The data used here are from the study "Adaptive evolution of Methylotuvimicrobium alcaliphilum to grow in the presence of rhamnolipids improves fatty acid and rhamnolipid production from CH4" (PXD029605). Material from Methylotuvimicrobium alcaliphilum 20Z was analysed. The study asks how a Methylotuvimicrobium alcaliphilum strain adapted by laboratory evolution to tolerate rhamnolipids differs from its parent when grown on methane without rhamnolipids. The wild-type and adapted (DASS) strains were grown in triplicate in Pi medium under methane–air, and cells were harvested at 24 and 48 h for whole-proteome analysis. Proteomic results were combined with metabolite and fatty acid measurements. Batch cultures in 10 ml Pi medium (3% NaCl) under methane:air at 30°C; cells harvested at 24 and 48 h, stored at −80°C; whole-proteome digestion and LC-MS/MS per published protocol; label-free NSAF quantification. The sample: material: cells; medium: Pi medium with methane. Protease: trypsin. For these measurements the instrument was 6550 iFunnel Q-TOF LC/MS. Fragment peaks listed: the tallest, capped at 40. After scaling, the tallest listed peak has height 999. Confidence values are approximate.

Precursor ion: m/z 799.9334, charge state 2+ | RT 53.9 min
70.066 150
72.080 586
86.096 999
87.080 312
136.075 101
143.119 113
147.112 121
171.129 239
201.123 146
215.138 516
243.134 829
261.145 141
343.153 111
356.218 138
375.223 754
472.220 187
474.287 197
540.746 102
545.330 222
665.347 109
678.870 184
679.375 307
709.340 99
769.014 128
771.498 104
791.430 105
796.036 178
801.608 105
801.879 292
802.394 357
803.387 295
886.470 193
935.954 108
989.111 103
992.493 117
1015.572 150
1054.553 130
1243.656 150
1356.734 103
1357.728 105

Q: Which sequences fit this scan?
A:
  IELDNDQIIAVLDK (very high, 99%)

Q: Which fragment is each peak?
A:
72.080: imm. V
86.096: imm. L/I
147.112: y(1)
215.138: a(2)
243.134: b(2)
356.218: b(3)
375.223: y(3)
474.287: y(4)
545.330: y(5)
678.870: y(12)++
771.498: y(7)
791.430: precursor-NH3++
1054.553: b(9)
1243.656: y(11)
1356.734: y(12)
1357.728: y(12) 13C

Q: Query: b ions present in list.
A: b2, b3 and b9.